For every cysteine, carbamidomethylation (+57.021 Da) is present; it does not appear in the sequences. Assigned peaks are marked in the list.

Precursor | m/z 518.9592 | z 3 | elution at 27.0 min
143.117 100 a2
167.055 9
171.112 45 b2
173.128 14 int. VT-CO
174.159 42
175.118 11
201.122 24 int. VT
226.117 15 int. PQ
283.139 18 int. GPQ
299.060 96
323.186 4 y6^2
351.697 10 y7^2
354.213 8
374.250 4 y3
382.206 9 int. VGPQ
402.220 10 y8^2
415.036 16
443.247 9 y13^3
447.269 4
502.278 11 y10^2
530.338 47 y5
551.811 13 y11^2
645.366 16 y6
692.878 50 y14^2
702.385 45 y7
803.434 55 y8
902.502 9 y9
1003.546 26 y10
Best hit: AVGPQVTVTGDGVARK
Reliability: 99%
Molecular formula: C66H115N21O22
Mass error: +2.1 ppm
Neutral mass: 1553.856 Da
Order taken from the database: A1-V2, P4-Q5, G12-V13, A14-K16

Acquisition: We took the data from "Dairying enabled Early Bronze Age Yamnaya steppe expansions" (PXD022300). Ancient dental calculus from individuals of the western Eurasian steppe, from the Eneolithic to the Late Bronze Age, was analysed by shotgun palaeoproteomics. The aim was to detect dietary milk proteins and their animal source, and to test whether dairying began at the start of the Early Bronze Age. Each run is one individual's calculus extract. Sample conditions: organism: Homo sapiens; material: dental calculus (ancient). Enzyme: trypsin. MS/MS acquired on Q Exactive HF.